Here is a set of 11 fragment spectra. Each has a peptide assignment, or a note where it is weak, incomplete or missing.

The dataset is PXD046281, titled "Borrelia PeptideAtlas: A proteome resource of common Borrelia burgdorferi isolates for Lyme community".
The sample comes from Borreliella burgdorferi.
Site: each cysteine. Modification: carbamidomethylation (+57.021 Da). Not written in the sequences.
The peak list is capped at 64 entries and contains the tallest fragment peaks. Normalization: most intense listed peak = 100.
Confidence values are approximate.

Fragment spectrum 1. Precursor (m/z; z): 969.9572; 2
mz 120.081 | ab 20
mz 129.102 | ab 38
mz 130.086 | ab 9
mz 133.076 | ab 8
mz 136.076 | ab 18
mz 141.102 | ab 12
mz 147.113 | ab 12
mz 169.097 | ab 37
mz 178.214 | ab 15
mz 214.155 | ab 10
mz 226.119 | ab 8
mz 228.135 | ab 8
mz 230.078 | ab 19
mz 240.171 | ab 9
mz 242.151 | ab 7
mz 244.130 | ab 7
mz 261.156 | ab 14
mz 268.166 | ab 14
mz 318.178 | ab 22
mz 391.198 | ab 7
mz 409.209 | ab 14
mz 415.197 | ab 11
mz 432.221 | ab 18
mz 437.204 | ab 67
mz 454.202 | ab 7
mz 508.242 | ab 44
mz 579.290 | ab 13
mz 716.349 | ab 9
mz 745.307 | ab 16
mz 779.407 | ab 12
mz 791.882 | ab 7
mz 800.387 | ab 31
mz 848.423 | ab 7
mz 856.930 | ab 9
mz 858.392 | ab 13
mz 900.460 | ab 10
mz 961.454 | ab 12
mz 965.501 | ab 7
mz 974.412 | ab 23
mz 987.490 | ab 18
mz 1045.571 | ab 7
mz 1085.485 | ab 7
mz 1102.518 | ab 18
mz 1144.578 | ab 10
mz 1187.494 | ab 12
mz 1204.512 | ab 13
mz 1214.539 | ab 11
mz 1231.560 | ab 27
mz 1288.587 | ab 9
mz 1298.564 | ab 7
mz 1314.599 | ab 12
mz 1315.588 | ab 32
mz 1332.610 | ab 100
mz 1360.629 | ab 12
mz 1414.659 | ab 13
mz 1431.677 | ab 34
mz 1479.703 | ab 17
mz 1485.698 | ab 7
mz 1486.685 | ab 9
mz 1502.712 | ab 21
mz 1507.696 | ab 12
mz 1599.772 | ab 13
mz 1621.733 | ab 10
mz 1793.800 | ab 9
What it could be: no peptide assigned

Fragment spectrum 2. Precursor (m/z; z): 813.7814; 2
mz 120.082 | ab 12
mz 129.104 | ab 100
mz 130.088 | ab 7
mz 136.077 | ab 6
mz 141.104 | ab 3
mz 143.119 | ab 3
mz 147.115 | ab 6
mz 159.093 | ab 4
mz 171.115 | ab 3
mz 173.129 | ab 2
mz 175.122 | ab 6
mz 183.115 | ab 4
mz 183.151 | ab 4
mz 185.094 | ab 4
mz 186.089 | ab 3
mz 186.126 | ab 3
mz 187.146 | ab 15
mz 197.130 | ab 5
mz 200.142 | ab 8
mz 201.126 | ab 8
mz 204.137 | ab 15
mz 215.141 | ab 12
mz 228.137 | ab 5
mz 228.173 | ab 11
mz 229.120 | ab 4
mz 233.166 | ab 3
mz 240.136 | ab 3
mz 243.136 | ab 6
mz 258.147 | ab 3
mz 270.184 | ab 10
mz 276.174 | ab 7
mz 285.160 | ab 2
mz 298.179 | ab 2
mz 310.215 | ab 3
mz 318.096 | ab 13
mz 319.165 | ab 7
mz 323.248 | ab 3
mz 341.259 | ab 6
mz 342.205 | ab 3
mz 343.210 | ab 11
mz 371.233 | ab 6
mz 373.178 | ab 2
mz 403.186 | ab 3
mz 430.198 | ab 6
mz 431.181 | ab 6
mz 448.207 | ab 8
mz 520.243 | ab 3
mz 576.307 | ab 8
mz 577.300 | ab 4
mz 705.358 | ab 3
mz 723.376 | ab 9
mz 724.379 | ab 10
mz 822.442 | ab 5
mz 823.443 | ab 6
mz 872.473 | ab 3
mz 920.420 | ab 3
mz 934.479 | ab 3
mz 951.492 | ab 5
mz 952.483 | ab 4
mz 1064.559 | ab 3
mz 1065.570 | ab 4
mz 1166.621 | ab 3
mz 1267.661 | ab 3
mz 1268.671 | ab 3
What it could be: unknown

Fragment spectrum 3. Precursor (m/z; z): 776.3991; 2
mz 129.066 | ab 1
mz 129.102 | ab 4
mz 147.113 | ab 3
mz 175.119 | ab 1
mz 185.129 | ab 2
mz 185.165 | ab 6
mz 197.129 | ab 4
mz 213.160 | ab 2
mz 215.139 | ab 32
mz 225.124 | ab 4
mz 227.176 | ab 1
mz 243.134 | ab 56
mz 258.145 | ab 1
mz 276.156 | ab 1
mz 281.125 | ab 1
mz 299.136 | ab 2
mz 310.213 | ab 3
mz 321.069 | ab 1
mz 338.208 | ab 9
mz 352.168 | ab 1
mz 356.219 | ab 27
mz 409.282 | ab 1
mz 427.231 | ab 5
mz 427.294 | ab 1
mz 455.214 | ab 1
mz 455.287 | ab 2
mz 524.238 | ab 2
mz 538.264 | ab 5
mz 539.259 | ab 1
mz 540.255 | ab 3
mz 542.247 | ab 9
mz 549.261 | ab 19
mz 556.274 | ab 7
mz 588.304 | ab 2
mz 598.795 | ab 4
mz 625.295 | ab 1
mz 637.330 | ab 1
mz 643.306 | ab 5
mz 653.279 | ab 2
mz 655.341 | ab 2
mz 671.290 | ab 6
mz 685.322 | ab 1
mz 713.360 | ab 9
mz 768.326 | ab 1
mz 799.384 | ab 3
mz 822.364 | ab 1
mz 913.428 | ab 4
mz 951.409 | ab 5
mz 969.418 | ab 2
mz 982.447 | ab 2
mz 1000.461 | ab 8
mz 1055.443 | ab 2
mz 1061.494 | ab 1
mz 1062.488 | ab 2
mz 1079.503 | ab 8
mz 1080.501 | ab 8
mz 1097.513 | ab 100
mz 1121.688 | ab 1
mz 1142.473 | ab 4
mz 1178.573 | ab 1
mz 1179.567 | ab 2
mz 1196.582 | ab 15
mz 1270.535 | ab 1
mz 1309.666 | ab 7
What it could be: unknown

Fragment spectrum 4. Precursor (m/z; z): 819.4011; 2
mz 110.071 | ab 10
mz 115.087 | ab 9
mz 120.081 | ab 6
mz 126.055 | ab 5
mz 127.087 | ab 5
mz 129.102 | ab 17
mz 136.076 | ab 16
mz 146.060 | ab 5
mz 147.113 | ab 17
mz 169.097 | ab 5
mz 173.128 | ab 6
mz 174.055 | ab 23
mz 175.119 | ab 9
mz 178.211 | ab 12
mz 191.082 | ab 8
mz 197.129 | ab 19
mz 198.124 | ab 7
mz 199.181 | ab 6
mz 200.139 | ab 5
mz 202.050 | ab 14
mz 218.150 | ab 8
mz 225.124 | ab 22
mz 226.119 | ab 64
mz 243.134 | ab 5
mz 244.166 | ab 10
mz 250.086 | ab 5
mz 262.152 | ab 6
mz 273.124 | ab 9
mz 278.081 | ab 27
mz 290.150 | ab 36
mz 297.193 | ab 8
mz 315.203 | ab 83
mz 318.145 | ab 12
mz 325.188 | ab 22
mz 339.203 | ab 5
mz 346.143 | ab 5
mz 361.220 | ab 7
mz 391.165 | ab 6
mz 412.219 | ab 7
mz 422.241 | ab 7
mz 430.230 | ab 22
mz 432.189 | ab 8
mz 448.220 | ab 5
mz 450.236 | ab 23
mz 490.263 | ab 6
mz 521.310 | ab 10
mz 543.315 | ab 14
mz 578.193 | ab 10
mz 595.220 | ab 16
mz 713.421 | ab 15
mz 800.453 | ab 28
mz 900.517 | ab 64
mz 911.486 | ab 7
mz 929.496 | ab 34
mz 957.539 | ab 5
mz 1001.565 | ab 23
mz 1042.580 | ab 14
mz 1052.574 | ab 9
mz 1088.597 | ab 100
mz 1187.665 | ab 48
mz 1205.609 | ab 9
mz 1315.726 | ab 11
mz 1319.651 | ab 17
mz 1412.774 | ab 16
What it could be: no peptide assigned

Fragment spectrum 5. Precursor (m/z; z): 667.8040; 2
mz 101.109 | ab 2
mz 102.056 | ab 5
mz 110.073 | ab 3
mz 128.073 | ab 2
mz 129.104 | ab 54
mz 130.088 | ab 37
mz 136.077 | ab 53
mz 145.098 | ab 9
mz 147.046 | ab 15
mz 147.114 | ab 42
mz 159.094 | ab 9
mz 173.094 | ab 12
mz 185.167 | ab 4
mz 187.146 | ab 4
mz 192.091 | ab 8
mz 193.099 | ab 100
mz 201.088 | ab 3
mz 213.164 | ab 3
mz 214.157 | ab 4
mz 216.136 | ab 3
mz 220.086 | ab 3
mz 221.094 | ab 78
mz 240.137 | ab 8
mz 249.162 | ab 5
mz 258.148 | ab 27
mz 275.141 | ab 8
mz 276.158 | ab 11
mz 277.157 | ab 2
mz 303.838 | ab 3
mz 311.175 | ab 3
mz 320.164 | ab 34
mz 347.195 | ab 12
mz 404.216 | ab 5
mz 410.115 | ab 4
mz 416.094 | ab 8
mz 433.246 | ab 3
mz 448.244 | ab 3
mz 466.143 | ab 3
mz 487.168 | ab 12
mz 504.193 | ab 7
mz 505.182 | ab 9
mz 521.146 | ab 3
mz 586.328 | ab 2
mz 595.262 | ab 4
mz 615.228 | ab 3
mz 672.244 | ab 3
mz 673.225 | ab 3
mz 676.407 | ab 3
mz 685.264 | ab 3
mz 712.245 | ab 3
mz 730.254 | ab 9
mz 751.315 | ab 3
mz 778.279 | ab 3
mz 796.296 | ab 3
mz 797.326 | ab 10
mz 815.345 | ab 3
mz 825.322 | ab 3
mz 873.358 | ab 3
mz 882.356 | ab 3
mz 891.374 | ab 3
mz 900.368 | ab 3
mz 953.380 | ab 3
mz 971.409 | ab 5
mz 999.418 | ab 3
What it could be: unknown

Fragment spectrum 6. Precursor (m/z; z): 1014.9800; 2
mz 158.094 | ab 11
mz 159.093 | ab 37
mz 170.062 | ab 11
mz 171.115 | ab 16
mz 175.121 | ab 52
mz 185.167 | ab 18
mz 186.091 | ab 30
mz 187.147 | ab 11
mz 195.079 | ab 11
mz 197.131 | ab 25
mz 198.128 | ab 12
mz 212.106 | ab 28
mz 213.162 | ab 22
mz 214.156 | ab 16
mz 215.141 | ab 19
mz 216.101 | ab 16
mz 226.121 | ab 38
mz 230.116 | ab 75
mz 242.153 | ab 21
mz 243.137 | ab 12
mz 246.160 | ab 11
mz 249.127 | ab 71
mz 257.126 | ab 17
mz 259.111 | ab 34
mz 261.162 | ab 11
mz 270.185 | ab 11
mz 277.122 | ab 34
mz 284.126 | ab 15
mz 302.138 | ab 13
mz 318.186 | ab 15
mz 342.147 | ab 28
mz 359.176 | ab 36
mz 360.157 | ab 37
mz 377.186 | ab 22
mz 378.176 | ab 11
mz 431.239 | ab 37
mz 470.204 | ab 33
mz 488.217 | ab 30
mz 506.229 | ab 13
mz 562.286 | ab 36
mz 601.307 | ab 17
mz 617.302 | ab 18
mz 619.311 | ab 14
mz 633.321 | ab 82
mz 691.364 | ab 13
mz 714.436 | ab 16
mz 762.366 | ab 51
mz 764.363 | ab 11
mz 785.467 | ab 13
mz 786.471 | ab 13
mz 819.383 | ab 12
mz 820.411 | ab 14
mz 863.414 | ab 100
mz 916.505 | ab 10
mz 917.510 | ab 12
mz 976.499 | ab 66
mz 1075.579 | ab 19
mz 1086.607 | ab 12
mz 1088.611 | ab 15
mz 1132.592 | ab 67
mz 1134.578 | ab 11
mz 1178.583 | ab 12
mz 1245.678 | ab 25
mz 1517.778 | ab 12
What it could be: {"EIWGS[Phospho]QLGVITEAMANAR at M+3": 0.95}
What each peak is: 175.121 = y1 +R; 246.160 = y2 +A; 431.239 = y4 +AN; 562.286 = y5 +M; 633.321 = y6 +A; 762.366 = y7 +E; 863.414 = y8 +T; 976.499 = y9 +I; 1075.579 = y10 +V; 1132.592 = y11 +G; 1245.678 = y12 +L; 243.137 = b2 +EI; 158.094 = y1-NH3; 215.141 = a2; 257.126 = int. ANA; 270.185 = int. LGV; 284.126 = int. TEA-H2O; 302.138 = int. TEA; 159.093 = imm(W)

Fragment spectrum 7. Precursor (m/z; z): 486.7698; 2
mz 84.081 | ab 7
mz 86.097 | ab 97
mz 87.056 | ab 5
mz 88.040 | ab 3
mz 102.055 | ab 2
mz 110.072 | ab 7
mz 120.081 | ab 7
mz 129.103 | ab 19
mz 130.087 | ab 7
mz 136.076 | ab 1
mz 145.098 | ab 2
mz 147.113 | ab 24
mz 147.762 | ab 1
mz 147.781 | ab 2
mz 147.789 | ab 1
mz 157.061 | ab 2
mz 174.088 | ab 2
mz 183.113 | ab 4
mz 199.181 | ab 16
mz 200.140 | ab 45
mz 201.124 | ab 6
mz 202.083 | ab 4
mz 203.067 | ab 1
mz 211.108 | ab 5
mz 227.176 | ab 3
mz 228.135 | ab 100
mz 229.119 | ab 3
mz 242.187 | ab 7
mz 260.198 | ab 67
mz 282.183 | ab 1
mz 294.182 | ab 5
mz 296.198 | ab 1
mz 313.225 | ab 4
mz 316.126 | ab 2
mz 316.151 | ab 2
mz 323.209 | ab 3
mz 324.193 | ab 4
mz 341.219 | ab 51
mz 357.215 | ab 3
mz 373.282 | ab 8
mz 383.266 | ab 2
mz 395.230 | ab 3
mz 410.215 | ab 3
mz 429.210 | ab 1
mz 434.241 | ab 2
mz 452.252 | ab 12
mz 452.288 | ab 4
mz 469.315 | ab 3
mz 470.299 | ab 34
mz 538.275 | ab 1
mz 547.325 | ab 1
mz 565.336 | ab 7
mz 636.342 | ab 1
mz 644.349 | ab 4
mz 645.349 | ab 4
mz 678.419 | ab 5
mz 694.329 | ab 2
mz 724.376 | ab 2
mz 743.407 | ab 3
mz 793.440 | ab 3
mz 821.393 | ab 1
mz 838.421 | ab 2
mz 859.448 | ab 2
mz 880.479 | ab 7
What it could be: {"NLLKY[Phospho]IK at M+1": 0.99}
What each peak is: 147.113 = y1 +K; 260.198 = y2 +I; 228.135 = b2 +NL; 341.219 = b3 +L; 469.315 = b4 +K; 129.103 = y1-H2O; 130.087 = y1-NH3; 242.187 = y2-H2O; 211.108 = b2-NH3; 323.209 = b3-H2O; 324.193 = b3-NH3; 452.288 = b4-NH3; 694.329 = b5-H2O; 87.056 = a1; 200.140 = a2; 313.225 = a3; 199.181 = int. LL-CO; 227.176 = int. LL; 84.081 = imm(K-NH3); 86.097 = imm(L/I); 136.076 = imm(Y)

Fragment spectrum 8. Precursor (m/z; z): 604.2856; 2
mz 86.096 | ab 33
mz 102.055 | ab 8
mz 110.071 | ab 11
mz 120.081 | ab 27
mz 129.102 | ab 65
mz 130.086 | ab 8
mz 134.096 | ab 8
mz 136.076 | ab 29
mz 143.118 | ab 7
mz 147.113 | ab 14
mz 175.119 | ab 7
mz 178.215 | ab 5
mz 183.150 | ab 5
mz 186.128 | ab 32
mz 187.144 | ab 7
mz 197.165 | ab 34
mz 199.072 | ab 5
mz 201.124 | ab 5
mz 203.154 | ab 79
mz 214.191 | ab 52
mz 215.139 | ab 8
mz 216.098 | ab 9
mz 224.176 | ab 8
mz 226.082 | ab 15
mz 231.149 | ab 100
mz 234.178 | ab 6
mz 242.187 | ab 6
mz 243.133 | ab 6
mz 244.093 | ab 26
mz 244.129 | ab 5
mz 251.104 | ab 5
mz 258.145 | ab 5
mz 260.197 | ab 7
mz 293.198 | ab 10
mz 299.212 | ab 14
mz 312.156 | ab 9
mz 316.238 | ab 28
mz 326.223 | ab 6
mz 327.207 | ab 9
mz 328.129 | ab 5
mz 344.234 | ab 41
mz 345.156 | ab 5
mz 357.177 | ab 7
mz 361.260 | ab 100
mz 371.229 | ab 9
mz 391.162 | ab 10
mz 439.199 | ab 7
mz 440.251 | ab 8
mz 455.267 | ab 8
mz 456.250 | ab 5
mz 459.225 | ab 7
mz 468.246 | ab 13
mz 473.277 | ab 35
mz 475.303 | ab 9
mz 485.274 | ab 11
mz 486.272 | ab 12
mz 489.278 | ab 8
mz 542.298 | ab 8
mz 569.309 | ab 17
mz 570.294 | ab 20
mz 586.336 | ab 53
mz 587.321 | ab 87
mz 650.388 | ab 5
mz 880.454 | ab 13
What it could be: {"KIEDHASVT[Phospho]K": 0.98}
What each peak is: 147.113 = y1 +K; 328.129 = y2 +T[Phospho]; 242.187 = b2 +KI; 371.229 = b3 +E; 880.454 = b8; 129.102 = y1-H2O; 130.086 = y1-NH3; 224.176 = b2-H2O; 468.246 = b4-H2O; 214.191 = a2; 86.096 = imm(L/I); 102.055 = imm(E); 110.071 = imm(H)

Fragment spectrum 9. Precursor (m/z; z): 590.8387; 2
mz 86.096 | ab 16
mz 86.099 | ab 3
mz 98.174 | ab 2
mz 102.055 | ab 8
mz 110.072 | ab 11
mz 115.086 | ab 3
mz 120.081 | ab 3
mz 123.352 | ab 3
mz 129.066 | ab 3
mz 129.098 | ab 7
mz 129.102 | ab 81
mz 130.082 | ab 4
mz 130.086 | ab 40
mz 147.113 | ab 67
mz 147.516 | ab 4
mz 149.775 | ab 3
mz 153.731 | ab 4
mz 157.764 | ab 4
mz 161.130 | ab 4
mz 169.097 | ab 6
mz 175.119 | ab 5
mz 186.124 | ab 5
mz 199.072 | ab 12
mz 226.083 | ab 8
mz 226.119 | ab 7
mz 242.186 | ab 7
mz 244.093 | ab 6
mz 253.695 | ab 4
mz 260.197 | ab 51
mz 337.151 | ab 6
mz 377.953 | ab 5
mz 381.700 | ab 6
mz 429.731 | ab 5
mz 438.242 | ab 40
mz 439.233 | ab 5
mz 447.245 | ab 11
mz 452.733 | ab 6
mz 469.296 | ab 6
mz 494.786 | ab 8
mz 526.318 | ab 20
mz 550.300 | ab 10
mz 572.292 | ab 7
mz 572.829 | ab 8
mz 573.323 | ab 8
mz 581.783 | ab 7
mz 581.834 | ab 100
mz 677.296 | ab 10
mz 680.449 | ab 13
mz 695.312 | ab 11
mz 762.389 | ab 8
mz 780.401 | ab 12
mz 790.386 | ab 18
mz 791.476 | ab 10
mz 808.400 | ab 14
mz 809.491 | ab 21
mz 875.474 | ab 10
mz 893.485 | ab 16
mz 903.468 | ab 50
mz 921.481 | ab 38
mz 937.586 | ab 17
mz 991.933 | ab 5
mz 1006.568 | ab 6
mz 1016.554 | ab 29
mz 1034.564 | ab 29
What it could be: none found

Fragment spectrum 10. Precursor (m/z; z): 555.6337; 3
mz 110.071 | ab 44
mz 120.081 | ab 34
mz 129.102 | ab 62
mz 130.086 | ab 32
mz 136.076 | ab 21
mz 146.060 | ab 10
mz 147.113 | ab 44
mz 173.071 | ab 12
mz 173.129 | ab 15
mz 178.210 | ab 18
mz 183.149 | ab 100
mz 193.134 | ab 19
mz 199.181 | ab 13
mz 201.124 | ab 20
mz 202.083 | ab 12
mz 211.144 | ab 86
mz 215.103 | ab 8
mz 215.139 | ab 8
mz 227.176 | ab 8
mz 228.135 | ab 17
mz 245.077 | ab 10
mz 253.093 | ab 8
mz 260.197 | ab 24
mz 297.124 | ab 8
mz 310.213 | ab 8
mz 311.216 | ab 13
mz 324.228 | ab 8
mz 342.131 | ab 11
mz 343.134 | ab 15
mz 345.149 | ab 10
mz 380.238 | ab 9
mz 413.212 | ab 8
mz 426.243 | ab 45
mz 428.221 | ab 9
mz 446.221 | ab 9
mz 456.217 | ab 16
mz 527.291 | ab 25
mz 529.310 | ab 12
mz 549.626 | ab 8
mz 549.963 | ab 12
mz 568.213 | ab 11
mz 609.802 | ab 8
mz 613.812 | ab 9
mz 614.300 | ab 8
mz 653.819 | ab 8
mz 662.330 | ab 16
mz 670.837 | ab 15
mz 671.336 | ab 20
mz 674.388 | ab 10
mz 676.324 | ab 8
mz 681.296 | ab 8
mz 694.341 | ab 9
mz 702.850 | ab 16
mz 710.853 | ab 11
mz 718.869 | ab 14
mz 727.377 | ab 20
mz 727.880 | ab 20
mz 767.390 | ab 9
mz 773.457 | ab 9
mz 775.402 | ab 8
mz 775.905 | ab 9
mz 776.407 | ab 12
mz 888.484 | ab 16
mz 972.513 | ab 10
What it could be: not identified

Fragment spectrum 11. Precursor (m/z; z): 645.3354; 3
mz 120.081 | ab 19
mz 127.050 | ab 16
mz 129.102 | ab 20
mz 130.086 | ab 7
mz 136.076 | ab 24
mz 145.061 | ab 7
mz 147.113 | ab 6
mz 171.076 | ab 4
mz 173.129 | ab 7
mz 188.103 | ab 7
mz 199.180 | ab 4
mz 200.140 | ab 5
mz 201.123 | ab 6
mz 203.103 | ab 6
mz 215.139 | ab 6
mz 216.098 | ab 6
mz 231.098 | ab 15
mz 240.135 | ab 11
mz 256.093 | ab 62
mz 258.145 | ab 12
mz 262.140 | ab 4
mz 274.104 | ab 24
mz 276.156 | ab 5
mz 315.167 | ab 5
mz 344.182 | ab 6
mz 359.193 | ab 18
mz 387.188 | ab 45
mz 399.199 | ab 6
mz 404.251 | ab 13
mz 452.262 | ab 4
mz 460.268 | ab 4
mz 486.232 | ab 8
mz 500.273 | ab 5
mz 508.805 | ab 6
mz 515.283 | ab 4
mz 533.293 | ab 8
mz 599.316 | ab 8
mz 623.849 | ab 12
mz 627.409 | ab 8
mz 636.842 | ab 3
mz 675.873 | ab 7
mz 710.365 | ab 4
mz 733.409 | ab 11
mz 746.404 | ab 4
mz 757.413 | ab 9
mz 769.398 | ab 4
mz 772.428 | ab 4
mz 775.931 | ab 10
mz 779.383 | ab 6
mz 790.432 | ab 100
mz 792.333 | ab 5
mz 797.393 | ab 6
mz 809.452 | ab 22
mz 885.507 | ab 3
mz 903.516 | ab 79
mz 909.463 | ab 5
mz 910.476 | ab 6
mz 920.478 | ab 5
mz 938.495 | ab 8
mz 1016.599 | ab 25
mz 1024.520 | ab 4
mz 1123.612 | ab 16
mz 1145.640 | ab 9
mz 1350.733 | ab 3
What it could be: {"[Acetyl]-FLT[Phospho]VNIGKEPIISHDK at M+1": 0.99}
What each peak is: 147.113 = y1 +K; 262.140 = y2 +D; 399.199 = y3 +H; 486.232 = y4 +S; 599.316 = y5 +I; 809.452 = y7 +PI; 938.495 = y8 +E; 1123.612 = y10 +GK; 1350.733 = y12 +NI; 675.873 = y12²⁺; 129.102 = y1-H2O; 130.086 = y1-NH3; 920.478 = y8-H2O; 120.081 = imm(F)